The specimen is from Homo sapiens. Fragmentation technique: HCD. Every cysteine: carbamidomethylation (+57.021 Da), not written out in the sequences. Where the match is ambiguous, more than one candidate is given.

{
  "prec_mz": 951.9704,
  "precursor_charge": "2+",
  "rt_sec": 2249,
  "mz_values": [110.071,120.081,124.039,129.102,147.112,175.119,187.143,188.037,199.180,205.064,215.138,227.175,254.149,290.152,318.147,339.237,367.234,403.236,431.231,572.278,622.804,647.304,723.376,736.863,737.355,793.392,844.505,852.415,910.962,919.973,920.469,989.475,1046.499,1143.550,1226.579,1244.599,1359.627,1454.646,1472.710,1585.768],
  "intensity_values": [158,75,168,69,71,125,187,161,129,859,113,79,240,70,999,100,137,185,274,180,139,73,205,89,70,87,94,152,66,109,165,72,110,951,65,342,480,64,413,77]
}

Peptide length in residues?
The peptide is 17 residues long.

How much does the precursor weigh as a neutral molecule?
1901.926 Da; that is (m/z − 1.00728) times 2.

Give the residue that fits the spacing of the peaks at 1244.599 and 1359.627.
That is a gap of 115.028, so it matches aspartate (D) (residue mass 115.027).

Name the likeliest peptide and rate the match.
GM[Oxidation]LIIDTPGHESFSNLR
Probability correct: 0.99

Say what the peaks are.
* 175.119 = y1
* 723.376 = y6
* 852.415 = y7
* 989.475 = y8
* 1046.499 = y9
* 1143.550 = y10
* 572.278 = y10 2+
* 1244.599 = y11
* 622.804 = y11 2+
* 1359.627 = y12
* 1472.710 = y13
* 736.863 = y13 2+
* 793.392 = y14 2+
* 205.064 = b2
* 318.147 = b3
* 431.231 = b4
* 1226.579 = y11-H2O
* 254.149 = b3-CH4SO
* 367.234 = b4-CH4SO
* 290.152 = a3
* 403.236 = a4
* 919.973 = p-CH4SO 2+
* 199.180 = internal LI-CO
* 227.175 = internal LI
* 110.071 = imm(H)
* 120.081 = imm(F)
* 920.469 = p-CH4SO 2+ isotope

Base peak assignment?
That peak, m/z 318.147, is b3: the first 3 residues (GML), charge 1+.